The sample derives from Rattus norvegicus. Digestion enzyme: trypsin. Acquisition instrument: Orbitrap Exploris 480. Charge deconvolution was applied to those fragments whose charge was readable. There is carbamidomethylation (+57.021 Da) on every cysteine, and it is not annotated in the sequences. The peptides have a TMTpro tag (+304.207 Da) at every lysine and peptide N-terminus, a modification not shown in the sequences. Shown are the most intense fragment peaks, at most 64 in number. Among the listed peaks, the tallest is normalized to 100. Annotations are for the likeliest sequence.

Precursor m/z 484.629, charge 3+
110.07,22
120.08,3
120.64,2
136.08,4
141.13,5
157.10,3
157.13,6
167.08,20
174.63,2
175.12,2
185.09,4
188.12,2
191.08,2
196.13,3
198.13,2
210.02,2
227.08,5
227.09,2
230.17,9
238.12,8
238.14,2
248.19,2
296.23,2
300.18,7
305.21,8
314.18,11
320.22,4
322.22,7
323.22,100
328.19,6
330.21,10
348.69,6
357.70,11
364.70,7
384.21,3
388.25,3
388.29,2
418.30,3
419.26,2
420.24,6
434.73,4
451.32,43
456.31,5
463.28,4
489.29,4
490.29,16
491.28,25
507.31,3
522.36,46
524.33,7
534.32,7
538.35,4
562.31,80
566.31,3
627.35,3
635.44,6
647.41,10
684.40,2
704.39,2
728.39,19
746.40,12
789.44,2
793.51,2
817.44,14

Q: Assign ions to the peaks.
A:
y1 +K 451.32
y2 +A 522.36
y3 +L 635.44
y5 +SA 793.51
b1 +D 420.24
b2 +A 491.28
b3 +A 562.31
b5 +PS 746.40
b6 +A 817.44
y5-H2O²⁺ 388.25
b5-H2O 728.39
a2 463.28
a3 534.32
a6 789.44
internal PS-CO 157.10
internal PS-H2O 167.08
internal PS 185.09
whole tag 305.21

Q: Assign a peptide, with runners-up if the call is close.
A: DAAPSALAK (firm)

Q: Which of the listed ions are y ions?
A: y1, y2, y3 and y5.

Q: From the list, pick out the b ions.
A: b1, b2, b3, b5 and b6.

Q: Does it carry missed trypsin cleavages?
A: No, none.

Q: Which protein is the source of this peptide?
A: Copine-6 (Cpne6, A6KH05), residues 512 to 520.